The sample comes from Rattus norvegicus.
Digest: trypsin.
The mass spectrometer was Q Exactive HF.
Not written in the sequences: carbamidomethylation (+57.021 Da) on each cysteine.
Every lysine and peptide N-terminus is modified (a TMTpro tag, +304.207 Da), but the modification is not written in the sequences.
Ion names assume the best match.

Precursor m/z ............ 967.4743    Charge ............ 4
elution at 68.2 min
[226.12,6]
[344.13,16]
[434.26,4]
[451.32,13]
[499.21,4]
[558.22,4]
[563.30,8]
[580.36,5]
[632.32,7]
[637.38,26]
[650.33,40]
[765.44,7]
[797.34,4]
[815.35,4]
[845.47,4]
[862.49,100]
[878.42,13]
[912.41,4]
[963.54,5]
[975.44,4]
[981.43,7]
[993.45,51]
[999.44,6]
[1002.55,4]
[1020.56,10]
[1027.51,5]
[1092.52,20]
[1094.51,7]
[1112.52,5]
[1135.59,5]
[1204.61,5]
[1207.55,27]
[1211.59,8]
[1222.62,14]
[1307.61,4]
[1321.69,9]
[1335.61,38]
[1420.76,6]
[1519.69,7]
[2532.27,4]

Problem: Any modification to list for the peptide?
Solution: No, there is none to report.

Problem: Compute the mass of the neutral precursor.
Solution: The m/z less the proton mass (1.00728), all multiplied by 4, is 3865.868 Da.

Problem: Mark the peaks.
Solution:
226.12,internal QP
344.13,internal PMD
434.26,b1
451.32,y1
499.21,internal PSAQD
558.22,internal PMDVD
563.30,b2
580.36,y2
632.32,b3-H2O
637.38,y3
650.33,b3
765.44,y4
845.47,y5-NH3
862.49,y5
878.42,b5
963.54,y6
975.44,b6-H2O
993.45,b6
1002.55,y7-H2O
1020.56,y7
1092.52,b7
1135.59,y8
1204.61,y9-H2O
1207.55,b8
1222.62,y9
1307.61,a9
1321.69,y10
1335.61,b9
1420.76,y11
1519.69,b11
2532.27,y22

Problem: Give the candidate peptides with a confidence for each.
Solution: EESPMDVDQPSPSAQDTQSIVVSDGTPQGEK
Estimated confidence: near certain
Alternatives: none

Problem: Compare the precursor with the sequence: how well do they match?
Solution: The m/z should be 967.4738 in theory, so the error is +0.5 ppm.

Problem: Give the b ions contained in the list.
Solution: b1, b2, b3, b5, b6, b7, b8, b9 and b11.